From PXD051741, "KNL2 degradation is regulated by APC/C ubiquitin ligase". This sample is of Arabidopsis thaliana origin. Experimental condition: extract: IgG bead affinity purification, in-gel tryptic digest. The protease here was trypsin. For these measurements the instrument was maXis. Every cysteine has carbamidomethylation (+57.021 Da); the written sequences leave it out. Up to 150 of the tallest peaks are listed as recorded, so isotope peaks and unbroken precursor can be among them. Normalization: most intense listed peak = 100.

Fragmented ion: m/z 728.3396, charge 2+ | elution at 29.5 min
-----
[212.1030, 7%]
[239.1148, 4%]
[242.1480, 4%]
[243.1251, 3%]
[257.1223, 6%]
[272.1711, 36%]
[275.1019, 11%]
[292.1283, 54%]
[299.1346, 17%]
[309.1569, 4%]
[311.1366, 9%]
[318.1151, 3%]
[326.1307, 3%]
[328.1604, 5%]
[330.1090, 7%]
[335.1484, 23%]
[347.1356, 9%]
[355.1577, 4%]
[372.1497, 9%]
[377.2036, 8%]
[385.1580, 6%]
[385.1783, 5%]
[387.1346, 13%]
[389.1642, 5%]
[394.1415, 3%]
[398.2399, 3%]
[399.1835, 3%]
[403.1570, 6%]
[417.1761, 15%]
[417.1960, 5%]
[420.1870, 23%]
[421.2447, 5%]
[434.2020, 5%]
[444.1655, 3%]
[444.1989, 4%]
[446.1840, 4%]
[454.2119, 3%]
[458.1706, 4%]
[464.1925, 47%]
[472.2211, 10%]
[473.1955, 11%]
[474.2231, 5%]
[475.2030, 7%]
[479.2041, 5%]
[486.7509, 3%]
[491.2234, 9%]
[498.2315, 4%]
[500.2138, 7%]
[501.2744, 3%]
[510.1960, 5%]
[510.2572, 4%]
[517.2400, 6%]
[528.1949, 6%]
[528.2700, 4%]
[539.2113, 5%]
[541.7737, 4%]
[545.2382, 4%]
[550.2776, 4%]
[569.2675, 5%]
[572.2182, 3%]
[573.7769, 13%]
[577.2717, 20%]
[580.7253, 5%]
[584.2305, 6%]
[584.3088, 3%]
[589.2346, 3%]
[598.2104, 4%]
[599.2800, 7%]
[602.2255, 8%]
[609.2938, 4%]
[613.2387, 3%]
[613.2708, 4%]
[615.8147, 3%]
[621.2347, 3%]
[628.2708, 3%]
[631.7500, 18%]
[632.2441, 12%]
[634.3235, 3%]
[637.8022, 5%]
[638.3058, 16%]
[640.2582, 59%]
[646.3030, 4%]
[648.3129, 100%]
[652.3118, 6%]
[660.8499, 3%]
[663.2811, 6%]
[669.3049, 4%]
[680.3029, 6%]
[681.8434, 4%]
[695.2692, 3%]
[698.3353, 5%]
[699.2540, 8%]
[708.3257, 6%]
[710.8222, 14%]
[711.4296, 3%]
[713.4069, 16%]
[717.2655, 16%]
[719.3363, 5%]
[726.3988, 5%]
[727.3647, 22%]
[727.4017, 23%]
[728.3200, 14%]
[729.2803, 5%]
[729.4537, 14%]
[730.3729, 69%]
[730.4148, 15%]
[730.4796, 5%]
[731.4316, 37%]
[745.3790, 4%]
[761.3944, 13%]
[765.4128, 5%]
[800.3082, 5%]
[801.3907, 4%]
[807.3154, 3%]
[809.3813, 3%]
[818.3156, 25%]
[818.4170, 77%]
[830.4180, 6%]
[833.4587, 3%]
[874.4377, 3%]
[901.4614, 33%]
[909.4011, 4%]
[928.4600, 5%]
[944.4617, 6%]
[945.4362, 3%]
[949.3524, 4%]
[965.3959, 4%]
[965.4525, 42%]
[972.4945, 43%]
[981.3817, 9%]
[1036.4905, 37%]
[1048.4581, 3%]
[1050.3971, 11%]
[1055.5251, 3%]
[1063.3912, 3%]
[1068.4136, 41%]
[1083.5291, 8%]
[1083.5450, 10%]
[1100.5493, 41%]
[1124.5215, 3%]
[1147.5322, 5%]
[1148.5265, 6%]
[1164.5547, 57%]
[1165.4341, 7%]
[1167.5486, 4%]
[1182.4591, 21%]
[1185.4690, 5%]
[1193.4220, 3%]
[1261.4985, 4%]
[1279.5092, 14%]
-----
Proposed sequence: YQQAM(ox)GIAIECR 0.99
Calculated mass: 1454.6646 Da
Matched intensity: 39%
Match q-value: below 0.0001
Order not shown by the fragments: Y1-Q2, C11-R12
Assigned peaks:
m/z 242.15: int GIA
m/z 275.10: b_2-NH3
m/z 292.13: b_2
m/z 328.16: int QQA
m/z 335.15: y_2
m/z 347.14: int QAM(ox)
m/z 403.16: b_3-NH3
m/z 420.19: b_3
m/z 446.18: y_3-H2O
m/z 464.19: y_3
m/z 474.22: y_8-H2O^2+
m/z 491.22: b_4
m/z 573.78: y_10-H2O^2+
m/z 577.27: y_4
m/z 621.23: b_5-NH3
m/z 637.80: y_11-H2O^2+
m/z 648.31: y_5
m/z 719.34: precursor-H2O^2+
m/z 761.39: y_6
m/z 801.39: y_7-NH3
m/z 818.42: y_7
m/z 965.45: y_8
m/z 972.49: y_9-CH4SO
m/z 1036.49: y_9
m/z 1100.55: y_10-CH4SO
m/z 1164.55: y_10